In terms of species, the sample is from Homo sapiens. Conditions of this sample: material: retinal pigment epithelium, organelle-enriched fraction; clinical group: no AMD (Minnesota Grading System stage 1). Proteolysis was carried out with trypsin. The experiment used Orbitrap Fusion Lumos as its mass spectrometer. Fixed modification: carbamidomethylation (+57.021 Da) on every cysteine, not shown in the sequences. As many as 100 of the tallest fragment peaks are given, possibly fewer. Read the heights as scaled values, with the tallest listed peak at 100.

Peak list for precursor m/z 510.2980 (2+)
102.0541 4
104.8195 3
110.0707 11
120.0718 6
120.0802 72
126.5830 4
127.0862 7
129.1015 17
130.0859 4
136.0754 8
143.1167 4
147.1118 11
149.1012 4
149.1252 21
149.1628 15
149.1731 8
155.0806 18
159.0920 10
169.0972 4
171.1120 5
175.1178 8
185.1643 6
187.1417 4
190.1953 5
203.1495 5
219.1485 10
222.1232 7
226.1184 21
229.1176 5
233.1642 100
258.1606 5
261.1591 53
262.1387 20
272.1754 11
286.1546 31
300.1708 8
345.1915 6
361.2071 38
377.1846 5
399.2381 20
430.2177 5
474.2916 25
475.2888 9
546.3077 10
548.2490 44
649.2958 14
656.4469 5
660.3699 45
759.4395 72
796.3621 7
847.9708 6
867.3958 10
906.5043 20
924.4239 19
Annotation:
| m/z | ion |
|---|---|
| 233.1642 | a2 |
| 759.4395 | y6 |
| 120.0802 | Imm-F |
| 261.1591 | b2 |
| 660.3699 | y5 |
| 361.2071 | y3 |
| 286.1546 | int. VW |
| 474.2916 | y4 |
| 262.1387 | y2 |
| 906.5043 | y7 |
| 399.2381 | int. VWI |
| 129.1015 | y1-H2O |
| 147.1118 | y1 |
| 272.1754 | int. WI-CO |
| 546.3077 | b4 |
| 159.0920 | Imm-W |
| 300.1708 | int. WI |
| 258.1606 | int. VW-CO |
| 130.0859 | y1-NH3 |
Ranking:
#1 LFVWIVDK, 99%
Elemental formula: C52H78N10O11
Monoisotopic mass: 1018.5852 Da
Matched intensity: 64%
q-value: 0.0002
Protein: Unconventional myosin-VIIa (MYO7A, Q13402)
Position in protein: 406-413
Precursor neutral mass: 1018.581 Da
Residues the ladder does not order: none